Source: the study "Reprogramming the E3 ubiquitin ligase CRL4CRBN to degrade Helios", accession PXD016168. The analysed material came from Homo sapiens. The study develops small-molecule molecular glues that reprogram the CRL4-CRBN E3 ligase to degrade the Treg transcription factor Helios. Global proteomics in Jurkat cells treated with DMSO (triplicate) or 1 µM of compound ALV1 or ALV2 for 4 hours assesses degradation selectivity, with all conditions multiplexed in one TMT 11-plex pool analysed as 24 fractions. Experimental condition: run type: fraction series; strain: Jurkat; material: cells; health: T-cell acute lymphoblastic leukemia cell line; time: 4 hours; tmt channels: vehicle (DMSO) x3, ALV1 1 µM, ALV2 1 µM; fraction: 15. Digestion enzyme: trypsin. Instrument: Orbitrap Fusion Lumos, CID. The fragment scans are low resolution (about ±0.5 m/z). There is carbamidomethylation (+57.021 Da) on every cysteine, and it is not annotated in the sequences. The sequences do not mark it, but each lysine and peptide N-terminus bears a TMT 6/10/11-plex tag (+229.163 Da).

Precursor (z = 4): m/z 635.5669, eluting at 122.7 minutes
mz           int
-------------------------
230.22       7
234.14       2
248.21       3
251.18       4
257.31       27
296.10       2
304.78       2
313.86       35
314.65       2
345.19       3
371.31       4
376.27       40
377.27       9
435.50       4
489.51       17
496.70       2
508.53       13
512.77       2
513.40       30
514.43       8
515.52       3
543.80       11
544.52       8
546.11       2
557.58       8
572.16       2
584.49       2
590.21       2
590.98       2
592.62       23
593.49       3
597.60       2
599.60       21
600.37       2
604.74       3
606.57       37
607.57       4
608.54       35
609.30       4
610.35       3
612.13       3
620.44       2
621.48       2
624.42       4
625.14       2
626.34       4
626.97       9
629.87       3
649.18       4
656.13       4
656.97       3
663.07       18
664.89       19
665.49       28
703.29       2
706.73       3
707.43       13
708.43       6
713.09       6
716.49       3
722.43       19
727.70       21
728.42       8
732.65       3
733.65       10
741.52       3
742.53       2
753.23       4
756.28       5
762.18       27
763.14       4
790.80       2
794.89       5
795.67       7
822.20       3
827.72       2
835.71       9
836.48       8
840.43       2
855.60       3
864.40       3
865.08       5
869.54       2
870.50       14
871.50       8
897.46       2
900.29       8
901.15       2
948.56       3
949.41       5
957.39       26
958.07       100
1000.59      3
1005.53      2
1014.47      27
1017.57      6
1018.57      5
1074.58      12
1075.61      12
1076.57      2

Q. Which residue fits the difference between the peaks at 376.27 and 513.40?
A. The peaks are 137.13 apart, matching histidine (H) with residue mass 137.06.

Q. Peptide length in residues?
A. 18 residues in total.

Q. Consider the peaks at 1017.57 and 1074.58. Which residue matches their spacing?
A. Peak-to-peak difference 57.01; matches glycine (G), residue mass 57.02.

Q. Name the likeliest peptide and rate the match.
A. {"DFTNYFGHLEGCGADLHK": "very high"}

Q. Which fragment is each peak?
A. 376.27 is y1+; 606.57 is b8++; 608.54 is y9++; 313.86 is y3++; 513.40 is y2+; 257.31 is y2++; 762.18 is y12++; 957.39 is b15++; 599.60 is y9-H2O++; 727.70 is b10++; 664.89 is y10++; 722.43 is b17+++; 663.07 is b9++; 489.51 is y11+++; 870.50 is b5+; 707.43 is b4+; 508.53 is y12+++; 1074.58 is b7+; 543.80 is y8++; 733.65 is y11++; 835.71 is y13++; 377.27 is y1+ M+1; 900.29 is b14++; 871.50 is b5+ M+1; 514.43 is y2+ M+1; 1017.57 is b6+; 708.43 is b4+ M+1; 1018.57 is b6+ M+1; 741.52 is y4+; 864.40 is b13++; 345.19 is b1+; 742.53 is y4+ M+1; 869.54 is y6+

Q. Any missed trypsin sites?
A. Zero.